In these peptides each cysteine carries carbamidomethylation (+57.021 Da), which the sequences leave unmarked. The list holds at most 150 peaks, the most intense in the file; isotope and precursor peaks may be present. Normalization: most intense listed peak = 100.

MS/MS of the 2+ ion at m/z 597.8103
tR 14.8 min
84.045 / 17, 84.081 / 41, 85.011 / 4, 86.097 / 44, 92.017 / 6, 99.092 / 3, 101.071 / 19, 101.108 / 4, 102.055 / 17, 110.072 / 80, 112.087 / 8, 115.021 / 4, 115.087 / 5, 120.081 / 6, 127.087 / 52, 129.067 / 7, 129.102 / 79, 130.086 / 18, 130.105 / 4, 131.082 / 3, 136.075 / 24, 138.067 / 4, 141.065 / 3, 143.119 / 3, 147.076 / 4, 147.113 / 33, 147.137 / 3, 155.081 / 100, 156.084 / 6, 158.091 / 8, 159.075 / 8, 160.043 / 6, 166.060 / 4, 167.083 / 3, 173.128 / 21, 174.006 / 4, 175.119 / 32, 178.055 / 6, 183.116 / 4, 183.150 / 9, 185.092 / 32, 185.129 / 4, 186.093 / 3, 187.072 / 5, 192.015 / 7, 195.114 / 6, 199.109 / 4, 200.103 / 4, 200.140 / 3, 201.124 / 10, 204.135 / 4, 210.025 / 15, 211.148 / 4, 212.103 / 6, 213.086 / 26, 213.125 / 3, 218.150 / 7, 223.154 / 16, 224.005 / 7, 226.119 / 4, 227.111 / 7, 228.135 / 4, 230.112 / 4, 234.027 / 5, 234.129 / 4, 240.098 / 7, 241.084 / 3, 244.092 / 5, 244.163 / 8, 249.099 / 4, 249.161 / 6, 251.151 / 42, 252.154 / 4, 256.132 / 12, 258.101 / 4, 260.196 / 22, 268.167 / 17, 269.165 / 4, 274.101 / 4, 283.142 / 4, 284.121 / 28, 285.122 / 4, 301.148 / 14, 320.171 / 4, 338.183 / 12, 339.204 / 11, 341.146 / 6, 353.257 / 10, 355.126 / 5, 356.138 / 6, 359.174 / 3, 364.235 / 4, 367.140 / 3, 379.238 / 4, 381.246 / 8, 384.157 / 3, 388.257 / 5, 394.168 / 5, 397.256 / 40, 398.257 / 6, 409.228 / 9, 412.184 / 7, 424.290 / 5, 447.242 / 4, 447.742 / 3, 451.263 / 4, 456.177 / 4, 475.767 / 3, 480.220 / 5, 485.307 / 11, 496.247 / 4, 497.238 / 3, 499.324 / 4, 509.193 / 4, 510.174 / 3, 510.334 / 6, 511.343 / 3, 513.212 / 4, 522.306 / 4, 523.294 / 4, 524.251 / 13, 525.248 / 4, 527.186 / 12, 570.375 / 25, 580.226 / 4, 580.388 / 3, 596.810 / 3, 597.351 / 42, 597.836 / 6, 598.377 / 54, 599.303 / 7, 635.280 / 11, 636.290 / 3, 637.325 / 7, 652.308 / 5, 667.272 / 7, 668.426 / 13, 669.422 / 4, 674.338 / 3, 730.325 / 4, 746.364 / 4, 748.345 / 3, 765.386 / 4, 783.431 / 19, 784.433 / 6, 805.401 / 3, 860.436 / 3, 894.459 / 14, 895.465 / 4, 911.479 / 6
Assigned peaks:
147.113 y1 +K
260.196 y2 +L
397.256 y3 +H
510.334 y4 +I
783.431 y7 +DAS
911.479 y8 +Q
155.081 b2 +(+26.02)-AG
284.121 b3 +E
412.184 b4 +Q
129.102 y1-H2O
130.086 y1-NH3
894.459 y8-NH3
447.242 y8-H2O++
394.168 b4-H2O
509.193 b5-H2O
510.174 b5-NH3
580.226 b6-H2O
667.272 b7-H2O
127.087 a2
256.132 a3
274.101 int DAS
320.171 int SIH-H2O
338.183 int SIH
364.235 int IHL
451.263 int SIHL
84.045 immonium E-H2O
84.081 immonium K-NH3
86.097 immonium L/I
101.071 immonium Q
101.108 immonium K
102.055 immonium E
110.072 immonium H
130.105 y1-H2O M+1
156.084 b2 M+1
285.122 b3 M+1
398.257 y3 M+1
447.742 y8-H2O++ M+1
784.433 y7 M+1
895.465 y8-NH3 M+1
Assignment: (+26.02)-AGEQDASIHLK
Chance of being right: 80%
Could also be: none of these (20%)

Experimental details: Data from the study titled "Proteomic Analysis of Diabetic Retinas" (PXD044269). Species: Mus musculus. The study asks how diabetes changes the retinal proteome and O-glycoproteome in mice. Retinas from streptozotocin-induced diabetic and vehicle-treated control mice were taken 12 weeks after injection and analysed by global GeLC-MS/MS proteomics, with a separate O-glycan enriched workflow. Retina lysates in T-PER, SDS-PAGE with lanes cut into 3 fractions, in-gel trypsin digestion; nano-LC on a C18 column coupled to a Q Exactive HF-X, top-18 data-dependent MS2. Conditions of this sample: strain: C57BL/6J; material: retina; extract: global proteome (no glycan enrichment). The protein sample was treated with trypsin for digestion. Fragmented by HCD.